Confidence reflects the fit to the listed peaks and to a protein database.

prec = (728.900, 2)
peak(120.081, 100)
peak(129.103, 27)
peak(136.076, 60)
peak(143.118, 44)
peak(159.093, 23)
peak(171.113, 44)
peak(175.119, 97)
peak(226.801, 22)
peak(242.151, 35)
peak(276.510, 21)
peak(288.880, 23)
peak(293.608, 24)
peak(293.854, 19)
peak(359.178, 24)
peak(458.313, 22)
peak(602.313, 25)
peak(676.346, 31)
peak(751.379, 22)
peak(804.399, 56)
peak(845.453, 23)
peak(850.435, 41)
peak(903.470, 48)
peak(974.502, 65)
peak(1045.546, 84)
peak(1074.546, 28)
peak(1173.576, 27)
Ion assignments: 175.119 = y1 +R; 676.346 = y5; 804.399 = y6 +Q; 903.470 = y7 +V; 974.502 = y8 +A; 1045.546 = y9 +A; 171.113 = b2 +GI; 143.118 = a2; 242.151 = int(LQ); 159.093 = W immonium
Candidate: GILQAAVQGELW(+15.99)R (prob. 0.70)
Observed mass: 1455.785 Da

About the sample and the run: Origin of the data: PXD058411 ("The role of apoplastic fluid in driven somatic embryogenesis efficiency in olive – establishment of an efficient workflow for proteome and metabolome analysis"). Sample organism: Olea europaea subsp. europaea. Recorded for this sample: strain: cultivar Galega vulgar, embryogenic line; material: conditioned culture medium (secretome). Proteins were proteolysed with trypsin. The data come from Orbitrap Exploris 240.